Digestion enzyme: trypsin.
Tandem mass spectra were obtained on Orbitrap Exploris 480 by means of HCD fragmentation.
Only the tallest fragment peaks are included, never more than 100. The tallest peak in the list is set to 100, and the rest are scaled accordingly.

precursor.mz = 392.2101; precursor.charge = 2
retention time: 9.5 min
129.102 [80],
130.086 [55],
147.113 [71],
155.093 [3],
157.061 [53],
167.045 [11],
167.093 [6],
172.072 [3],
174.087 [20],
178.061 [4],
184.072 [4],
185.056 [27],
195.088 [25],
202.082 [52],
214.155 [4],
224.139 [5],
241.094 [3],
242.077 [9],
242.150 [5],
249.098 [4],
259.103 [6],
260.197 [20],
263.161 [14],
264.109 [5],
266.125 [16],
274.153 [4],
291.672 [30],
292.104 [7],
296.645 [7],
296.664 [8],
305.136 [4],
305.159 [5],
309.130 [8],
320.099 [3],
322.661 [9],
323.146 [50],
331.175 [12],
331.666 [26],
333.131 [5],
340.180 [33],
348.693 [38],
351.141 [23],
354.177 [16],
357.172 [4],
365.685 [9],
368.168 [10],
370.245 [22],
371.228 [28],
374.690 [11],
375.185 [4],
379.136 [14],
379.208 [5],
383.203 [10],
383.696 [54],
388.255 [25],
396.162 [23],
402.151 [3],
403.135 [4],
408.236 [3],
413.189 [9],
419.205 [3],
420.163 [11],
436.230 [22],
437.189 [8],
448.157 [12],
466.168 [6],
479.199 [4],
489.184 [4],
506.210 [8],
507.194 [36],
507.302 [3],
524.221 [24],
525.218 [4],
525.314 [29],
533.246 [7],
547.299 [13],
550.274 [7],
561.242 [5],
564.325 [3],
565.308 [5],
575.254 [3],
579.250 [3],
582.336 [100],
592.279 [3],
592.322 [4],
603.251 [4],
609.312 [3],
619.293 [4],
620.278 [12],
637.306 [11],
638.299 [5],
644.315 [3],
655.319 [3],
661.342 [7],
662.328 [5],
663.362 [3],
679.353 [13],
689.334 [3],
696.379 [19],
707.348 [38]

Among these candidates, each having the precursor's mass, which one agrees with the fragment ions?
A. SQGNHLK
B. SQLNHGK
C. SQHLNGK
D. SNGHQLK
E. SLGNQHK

D: SNGHQLK. Tally of matched b and y ions: 6 for A, 4 for B, 4 for C, 14 for D and 4 for E.

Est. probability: 99%
Fragment matches: 129.102 y(1)-H2O, 130.086 y(1)-NH3, 147.113 y(1), 167.093 int GH-CO, 172.072 int NG, 174.087 a(2), 184.072 b(2)-H2O, 185.056 b(2)-NH3, 195.088 int GH, 202.082 b(2), 214.155 int QL-CO, 241.094 b(3)-H2O, 242.077 b(3)-NH3, 242.150 int QL, 259.103 b(3), 260.197 y(2), 263.161 y(4)²⁺, 266.125 int HQ, 291.672 y(5)²⁺, 309.130 int NGH, 323.146 int GHQ, 340.180 y(6)-NH3²⁺, 348.693 y(6)²⁺, 368.168 a(4), 370.245 y(3)-H2O, 371.228 y(3)-NH3, 379.136 b(4)-NH3, 379.208 int HQL, 383.203 prec-H2O²⁺, 383.696 prec-NH3²⁺, 388.255 y(3), 396.162 b(4), 436.230 int GHQL, 437.189 int NGHQ, 506.210 b(5)-H2O, 507.194 b(5)-NH3, 507.302 y(4)-H2O, 524.221 b(5), 525.314 y(4), 565.308 y(5)-NH3, 582.336 y(5), 609.312 a(6), 619.293 b(6)-H2O, 620.278 b(6)-NH3, 637.306 b(6), 679.353 y(6)-NH3, 696.379 y(6)